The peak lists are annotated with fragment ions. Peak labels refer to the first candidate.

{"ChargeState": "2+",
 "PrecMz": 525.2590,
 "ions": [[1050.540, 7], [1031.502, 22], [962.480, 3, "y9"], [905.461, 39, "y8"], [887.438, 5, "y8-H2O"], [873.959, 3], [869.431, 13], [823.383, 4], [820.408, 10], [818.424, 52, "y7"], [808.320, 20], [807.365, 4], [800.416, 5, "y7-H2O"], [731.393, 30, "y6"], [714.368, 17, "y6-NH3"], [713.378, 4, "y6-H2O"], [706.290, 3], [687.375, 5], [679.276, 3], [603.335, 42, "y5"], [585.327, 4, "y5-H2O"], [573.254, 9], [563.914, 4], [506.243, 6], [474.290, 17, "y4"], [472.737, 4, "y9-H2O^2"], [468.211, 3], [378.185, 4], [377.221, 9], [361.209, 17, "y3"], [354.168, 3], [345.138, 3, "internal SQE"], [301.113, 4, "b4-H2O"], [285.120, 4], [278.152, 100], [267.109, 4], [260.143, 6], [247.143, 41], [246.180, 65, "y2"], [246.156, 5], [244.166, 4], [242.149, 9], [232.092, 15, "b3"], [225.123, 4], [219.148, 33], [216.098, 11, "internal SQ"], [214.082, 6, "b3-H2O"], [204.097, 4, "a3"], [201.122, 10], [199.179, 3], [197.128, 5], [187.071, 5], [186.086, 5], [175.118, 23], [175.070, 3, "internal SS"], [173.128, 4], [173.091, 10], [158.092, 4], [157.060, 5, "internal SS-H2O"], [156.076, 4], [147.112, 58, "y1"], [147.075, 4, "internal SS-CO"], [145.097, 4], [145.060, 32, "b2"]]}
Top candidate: SGSSQELDVK, probability 99%
Error: -0.2 ppm | Intensity explained: 52% | Cleavages seen: 9 of 9 | Taxon: Homo sapiens | Precursor neutral mass: 1048.503 Da | Order not shown by the fragments: none

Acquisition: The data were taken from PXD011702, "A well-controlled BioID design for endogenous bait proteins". Source species: Homo sapiens. Recorded for this sample: strain: HCT116; material: cells; treatment: doxorubicin and biotin; dose: doxorubicin 1 µM; biotin 50 µM; time: 24 h; medium: McCoy's 5A with dialyzed FBS; extract: streptavidin enrichment of biotinylated proteins. The enzyme used for digestion was trypsin. Data acquired on Q Exactive. The software merged each recognised isotope cluster into one peak at charge 1.